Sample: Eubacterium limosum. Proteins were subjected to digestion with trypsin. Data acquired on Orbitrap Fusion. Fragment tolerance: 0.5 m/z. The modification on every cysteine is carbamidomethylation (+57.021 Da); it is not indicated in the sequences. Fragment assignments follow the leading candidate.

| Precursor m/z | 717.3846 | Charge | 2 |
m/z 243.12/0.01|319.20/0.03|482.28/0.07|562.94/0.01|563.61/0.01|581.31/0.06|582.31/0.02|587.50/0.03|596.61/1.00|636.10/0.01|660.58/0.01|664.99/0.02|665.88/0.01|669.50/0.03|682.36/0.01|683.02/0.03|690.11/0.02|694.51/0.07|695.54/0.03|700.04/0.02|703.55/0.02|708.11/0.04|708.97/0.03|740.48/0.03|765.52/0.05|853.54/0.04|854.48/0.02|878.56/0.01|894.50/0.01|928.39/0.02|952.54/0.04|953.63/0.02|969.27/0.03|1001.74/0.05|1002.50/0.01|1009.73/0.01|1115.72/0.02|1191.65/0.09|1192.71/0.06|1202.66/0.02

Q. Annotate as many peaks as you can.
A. y3 (319.20) | y4 (482.28) | y5 (581.31) | y6 (694.51) | y7 (765.52) | y11 (1191.65) | y11^2 (596.61) | b6 (669.50) | b7 (740.48) | b8 (853.54) | b9 (952.54) | b10 (1115.72) | b11 (1202.66) | y11-H2O^2 (587.50) | y5+i (582.31) | y6+i (695.54) | b8+i (854.48) | b9+i (953.63) | y11+i (1192.71)

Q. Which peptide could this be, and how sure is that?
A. LEPESLAIVYSGR (high)

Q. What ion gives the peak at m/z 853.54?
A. For m/z 853.54, the assignment is b8: the first 8 residues (LEPESLAI), charge 1+.

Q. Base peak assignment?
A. Identity of m/z 596.61: y11^2 - the last 11 residues (PESLAIVYSGR), charge 2+.

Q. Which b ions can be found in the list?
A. b6, b7, b8, b9, b10 and b11.